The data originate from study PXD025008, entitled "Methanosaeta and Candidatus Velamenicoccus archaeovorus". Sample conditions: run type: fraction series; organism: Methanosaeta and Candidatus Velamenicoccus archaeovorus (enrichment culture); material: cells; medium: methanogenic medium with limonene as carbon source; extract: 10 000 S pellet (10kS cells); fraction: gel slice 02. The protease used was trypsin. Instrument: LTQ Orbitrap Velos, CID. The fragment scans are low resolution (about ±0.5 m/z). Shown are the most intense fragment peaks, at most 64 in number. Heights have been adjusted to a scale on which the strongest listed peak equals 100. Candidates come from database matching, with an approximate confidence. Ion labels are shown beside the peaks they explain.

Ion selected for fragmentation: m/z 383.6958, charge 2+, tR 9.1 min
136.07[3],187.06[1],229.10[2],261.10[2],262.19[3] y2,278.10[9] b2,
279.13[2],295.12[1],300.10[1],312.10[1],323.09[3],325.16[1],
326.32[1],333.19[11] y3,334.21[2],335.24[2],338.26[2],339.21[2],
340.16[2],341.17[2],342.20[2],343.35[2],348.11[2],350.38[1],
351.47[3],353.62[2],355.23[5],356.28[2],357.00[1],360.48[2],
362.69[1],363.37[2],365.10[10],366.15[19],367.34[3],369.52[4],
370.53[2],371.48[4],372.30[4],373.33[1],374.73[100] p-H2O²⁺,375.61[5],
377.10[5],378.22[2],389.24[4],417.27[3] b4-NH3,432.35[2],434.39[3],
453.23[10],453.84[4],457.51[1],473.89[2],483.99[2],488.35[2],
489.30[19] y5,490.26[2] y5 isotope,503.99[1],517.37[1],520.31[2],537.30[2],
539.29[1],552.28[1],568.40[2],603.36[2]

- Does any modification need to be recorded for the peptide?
  No modifications to list.

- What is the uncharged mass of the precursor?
  The expression (m/z − 1.00728) × 2 evaluates to 765.377 Da.

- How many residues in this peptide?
  A total of 7 residues.

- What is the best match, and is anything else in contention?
  YNGVASR, very likely

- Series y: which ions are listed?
  y2, y3 and y5.